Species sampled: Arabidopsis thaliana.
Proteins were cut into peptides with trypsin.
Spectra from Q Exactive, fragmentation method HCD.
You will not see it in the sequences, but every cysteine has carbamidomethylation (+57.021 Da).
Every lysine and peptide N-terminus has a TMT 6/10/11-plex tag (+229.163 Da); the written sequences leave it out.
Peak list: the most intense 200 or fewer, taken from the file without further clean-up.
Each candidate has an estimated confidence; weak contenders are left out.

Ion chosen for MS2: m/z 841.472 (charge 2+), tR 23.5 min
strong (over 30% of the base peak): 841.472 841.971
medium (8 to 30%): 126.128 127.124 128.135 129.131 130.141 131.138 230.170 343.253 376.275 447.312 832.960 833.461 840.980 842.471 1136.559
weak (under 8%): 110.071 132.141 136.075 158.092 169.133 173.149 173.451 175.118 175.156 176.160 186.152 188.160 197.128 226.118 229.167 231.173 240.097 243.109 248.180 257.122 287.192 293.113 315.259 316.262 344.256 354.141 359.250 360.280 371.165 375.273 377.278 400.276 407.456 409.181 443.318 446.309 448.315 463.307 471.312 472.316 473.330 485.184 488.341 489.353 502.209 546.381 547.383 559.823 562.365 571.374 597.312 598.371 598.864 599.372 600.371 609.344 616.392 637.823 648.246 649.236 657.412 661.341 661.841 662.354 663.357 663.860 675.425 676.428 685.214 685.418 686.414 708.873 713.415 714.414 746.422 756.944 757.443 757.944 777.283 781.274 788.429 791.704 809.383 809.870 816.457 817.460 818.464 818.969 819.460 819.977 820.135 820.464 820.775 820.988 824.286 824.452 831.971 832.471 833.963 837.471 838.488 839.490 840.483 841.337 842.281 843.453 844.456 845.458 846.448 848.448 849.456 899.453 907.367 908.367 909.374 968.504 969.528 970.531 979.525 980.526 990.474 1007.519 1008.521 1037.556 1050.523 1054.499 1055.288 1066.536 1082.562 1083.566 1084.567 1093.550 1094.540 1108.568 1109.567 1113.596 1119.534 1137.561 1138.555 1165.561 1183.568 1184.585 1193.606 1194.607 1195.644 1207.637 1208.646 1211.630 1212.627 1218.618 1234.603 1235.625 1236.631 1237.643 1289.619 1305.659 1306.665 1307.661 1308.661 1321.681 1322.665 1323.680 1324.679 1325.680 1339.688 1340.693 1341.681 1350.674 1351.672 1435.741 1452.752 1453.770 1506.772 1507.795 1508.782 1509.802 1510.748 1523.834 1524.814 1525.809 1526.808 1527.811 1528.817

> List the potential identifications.
IQQNMYEVAK
Chance of being right: 99%
Close rivals: none

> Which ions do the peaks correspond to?
y1: 376.275
y2: 447.312
y3: 546.381
y4: 675.425
y5: 838.488
y6: 969.528
y7: 1083.566
y8: 1211.630
y9: 1339.688
b1: 343.253
b2: 471.312
b3: 599.372
b4: 713.415
b5: 844.456
b6: 1007.519
b7: 1136.559
b8: 1235.625
b9: 1306.665
y1-NH3: 359.250
y4-H2O: 657.412
y7-NH3: 1066.536
y8-NH3: 1194.607
y8-H2O(2+): 597.312
y9-H2O: 1321.681
y9-NH3: 1322.665
y9-H2O(2+): 661.341
b7-NH3: 1119.534
a1: 315.259
a2: 443.318
a3: 571.374
a4: 685.418
a5: 816.457
a6: 979.525
a7: 1108.568
a8: 1207.637
precursor-H2O(2+): 832.471
precursor-NH3(2+): 832.960
precursor(2+): 841.472
int. QN: 243.109
int. QQ: 257.122
int. YE: 293.113
int. QQN: 371.165
int. QQNM: 502.209
imm Y: 136.075
whole tag: 230.170
reporter ion: 126.128
reporter ion: 127.124
reporter ion: 128.135
reporter ion: 129.131
reporter ion: 130.141
reporter ion: 131.138
reporter ion iso1: 132.141
whole tag iso1: 231.173
a1 iso1: 316.262
b1 iso1: 344.256
y1 iso1: 377.278
y2 iso1: 448.315
b2 iso1: 472.316
y3 iso1: 547.383
b3 iso1: 600.371
y9-H2O(2+) iso1: 661.841
y4 iso1: 676.428
b4 iso1: 714.414
a5 iso1: 817.460
a5 iso2: 818.464
precursor-NH3(2+) iso1: 833.461
precursor-NH3(2+) iso2: 833.963
y5 iso1: 839.490
precursor(2+) iso1: 841.971
precursor(2+) iso2: 842.471
b5 iso1: 845.458
y6 iso1: 970.531
a6 iso1: 980.526
b6 iso1: 1008.521
y7 iso1: 1084.567
a7 iso1: 1109.567
b7 iso1: 1137.561
b7 iso2: 1138.555
a8 iso1: 1208.646
y8 iso1: 1212.627
b8 iso1: 1236.631
b8 iso2: 1237.643
b9 iso1: 1307.661
b9 iso2: 1308.661
y9 iso1: 1340.693

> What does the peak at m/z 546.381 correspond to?
m/z 546.381 = y3; the last 3 residues (VAK), charge 1+.

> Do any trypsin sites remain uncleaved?
It has none.

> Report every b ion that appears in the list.
b1, b2, b3, b4, b5, b6, b7, b8 and b9.